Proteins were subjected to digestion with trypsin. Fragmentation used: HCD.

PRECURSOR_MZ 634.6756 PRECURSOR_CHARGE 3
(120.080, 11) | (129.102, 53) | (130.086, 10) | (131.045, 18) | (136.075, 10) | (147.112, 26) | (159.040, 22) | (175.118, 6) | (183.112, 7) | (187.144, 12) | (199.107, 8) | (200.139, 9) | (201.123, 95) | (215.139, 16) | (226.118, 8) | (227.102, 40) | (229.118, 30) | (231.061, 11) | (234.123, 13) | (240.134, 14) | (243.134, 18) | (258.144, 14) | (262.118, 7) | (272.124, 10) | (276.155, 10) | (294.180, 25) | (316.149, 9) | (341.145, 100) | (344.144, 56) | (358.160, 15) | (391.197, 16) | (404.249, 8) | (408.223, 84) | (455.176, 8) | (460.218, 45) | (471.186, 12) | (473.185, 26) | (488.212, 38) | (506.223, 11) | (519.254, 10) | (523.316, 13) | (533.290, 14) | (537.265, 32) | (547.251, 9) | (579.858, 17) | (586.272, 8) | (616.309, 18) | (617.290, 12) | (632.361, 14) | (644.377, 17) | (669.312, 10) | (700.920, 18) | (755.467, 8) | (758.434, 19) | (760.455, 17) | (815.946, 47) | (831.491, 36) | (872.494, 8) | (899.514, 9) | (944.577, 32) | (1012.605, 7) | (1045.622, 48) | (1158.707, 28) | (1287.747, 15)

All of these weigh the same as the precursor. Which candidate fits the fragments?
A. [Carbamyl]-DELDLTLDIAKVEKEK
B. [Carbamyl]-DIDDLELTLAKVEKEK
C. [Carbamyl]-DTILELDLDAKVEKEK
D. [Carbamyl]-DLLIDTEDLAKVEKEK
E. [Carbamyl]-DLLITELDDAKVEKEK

B, i.e. [Carbamyl]-DIDDLELTLAKVEKEK. b and y ions matched: 10 for A, 20 for B, 9 for C, 12 for D and 11 for E.

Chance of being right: 0.99
Ion assignments: 129.102 is y1-H2O | 130.086 is y1-NH3 | 131.045 is a1 | 147.112 is y1 | 159.040 is b1 | 258.144 is y2-H2O | 272.124 is b2 | 276.155 is y2 | 344.144 is internal-IDD | 358.160 is internal-DLE | 404.249 is y3 | 473.185 is internal-DDLE | 523.316 is y9²⁺ | 533.290 is y4 | 579.858 is y10²⁺ | 632.361 is y5 | 644.377 is y11²⁺ | 700.920 is y12²⁺ | 758.434 is y13²⁺ | 760.455 is y6 | 815.946 is y14²⁺ | 831.491 is y7 | 872.494 is y15²⁺ | 944.577 is y8 | 1045.622 is y9 | 1158.707 is y10 | 1287.747 is y11